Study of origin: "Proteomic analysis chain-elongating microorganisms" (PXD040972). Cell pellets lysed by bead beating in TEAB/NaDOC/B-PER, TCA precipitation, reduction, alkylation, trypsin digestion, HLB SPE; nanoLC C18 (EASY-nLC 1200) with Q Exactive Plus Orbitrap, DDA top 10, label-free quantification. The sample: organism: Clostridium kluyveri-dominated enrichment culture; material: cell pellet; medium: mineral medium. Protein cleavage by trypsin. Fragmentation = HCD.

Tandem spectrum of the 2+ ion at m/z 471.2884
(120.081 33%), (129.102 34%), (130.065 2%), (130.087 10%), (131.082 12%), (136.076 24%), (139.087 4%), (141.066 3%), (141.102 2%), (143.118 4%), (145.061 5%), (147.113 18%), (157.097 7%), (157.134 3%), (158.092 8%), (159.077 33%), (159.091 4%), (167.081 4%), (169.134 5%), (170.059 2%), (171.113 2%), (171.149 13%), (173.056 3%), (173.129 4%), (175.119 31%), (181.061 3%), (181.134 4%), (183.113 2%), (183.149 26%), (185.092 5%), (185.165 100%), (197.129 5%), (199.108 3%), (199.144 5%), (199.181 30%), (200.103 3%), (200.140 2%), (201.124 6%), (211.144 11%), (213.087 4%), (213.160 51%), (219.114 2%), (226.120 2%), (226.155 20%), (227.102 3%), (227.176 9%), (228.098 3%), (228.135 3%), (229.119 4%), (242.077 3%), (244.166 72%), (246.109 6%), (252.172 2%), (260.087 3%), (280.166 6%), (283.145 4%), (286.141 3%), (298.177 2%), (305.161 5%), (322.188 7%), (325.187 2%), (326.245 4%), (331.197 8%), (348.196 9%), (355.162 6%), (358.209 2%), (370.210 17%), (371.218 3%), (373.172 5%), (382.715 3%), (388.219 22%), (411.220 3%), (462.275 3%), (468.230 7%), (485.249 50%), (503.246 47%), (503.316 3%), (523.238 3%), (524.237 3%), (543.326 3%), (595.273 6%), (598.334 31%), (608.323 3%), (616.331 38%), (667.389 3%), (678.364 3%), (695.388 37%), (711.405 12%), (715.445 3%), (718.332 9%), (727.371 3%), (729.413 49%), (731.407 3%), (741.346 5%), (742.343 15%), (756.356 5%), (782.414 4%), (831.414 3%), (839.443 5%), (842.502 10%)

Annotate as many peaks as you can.
129.102 y1-H2O | 130.087 y1-NH3 | 145.061 internal GS | 147.113 y1 | 157.097 internal SP-CO | 167.081 internal SP-H2O | 173.056 internal N(+0.98)G | 185.092 internal SP | 185.165 a2 | 199.181 internal LL-CO | 201.124 internal IN(+0.98)-CO | 213.160 b2 | 226.155 y2-H2O | 227.176 internal LL | 229.119 internal IN(+0.98) | 242.077 internal N(+0.98)GS-H2O | 244.166 y2 | 260.087 internal N(+0.98)GS | 286.141 internal IN(+0.98)G | 326.245 b3 | 331.197 y3 | 370.210 y4-H2O | 373.172 internal IN(+0.98)GS | 388.219 y4 | 503.246 y5 | 616.331 y6 | 711.405 y7-H2O | 729.413 y7 | 842.502 y8

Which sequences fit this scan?
1. VLLIN(+0.98)GSPK | almost certain

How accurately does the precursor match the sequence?
Theoretical m/z 471.2869; mass error +3.1 ppm.